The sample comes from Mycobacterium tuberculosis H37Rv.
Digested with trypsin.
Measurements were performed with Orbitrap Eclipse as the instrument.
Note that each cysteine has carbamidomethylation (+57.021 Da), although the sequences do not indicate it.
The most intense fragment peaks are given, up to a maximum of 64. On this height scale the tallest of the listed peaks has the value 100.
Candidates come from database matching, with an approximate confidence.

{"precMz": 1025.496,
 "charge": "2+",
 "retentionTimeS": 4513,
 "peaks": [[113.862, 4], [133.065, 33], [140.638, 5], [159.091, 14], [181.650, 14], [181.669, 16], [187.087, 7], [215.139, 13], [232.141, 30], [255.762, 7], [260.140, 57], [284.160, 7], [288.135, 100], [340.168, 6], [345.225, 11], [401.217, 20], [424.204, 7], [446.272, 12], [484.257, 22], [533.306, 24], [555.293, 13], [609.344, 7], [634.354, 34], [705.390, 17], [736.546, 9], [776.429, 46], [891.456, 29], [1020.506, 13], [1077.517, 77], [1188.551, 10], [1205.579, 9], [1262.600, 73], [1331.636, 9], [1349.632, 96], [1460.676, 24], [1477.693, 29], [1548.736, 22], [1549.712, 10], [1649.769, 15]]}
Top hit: TWLTAQSGQGEDAATSTLGR
Confidence: near certain, 99%
Modifications: none
Formula: C85H136N26O33
Calculated mass: 2048.9763 Da
Share of listed intensity explained: 85%
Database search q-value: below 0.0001
Organism: Mycobacterium tuberculosis
Precursor neutral mass: 2048.977 Da
Residues the ladder does not order: T1-W2, G19-R20
Fragment annotation: [(159.09, "immonium W"), (215.14, "internal LT"), (232.14, "y2"), (260.14, "a2"), (288.14, "b2"), (345.23, "y3"), (401.22, "b3"), (446.27, "y4"), (484.26, "b4-H2O"), (533.31, "y5"), (555.29, "b5-H2O"), (634.35, "y6"), (705.39, "y7"), (776.43, "y8"), (891.46, "y9"), (1020.51, "y10"), (1077.52, "y11"), (1188.55, "y12-NH3"), (1205.58, "y12"), (1262.60, "y13"), (1349.63, "y14"), (1460.68, "y15-NH3"), (1477.69, "y15"), (1548.74, "y16"), (1649.77, "y17")]